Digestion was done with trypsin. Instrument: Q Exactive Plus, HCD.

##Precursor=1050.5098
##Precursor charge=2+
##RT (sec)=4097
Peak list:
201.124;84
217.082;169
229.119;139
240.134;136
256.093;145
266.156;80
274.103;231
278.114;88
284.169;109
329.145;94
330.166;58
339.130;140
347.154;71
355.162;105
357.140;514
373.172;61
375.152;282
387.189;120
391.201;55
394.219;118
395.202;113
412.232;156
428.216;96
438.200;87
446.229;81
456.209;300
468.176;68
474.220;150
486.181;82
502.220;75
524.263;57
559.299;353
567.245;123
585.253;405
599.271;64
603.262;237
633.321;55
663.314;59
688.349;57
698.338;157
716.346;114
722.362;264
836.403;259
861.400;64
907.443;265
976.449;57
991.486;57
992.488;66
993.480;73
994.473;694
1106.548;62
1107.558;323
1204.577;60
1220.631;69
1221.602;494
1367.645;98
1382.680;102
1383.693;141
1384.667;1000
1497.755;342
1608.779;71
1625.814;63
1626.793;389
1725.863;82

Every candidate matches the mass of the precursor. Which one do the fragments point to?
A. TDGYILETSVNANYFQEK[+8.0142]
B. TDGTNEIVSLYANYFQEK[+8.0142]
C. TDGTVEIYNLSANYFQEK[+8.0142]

TDGTVEIYNLSANYFQEK[+8.0142], option C. A count of matched b and y ions gives 8 for A, 10 for B and 20 for C.

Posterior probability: 0.99
Peak assignments: [(201.124, "int TV"), (217.082, "b2"), (229.119, "int VE"), (256.093, "b3-H2O"), (266.156, "y2-H2O"), (274.103, "b3"), (278.114, "int YN"), (284.169, "y2"), (330.166, "int TVE"), (347.154, "a4"), (357.140, "b4-H2O"), (373.172, "int DGTV"), (375.152, "b4"), (387.189, "int GTVE"), (391.201, "int IYN"), (394.219, "y3-H2O"), (395.202, "y3-NH3"), (412.232, "y3"), (456.209, "b5-H2O"), (474.220, "b5"), (559.299, "y4"), (585.253, "b6-H2O"), (603.262, "b6"), (688.349, "a7"), (698.338, "b7-H2O"), (716.346, "b7"), (722.362, "y5"), (836.403, "y6"), (861.400, "b8-H2O"), (907.443, "y7"), (994.473, "y8"), (1106.548, "b10"), (1107.558, "y9"), (1204.577, "y10-NH3"), (1221.602, "y10"), (1367.645, "y11-NH3"), (1384.667, "y11"), (1497.755, "y12"), (1608.779, "y13-H2O"), (1626.793, "y13"), (1725.863, "y14")]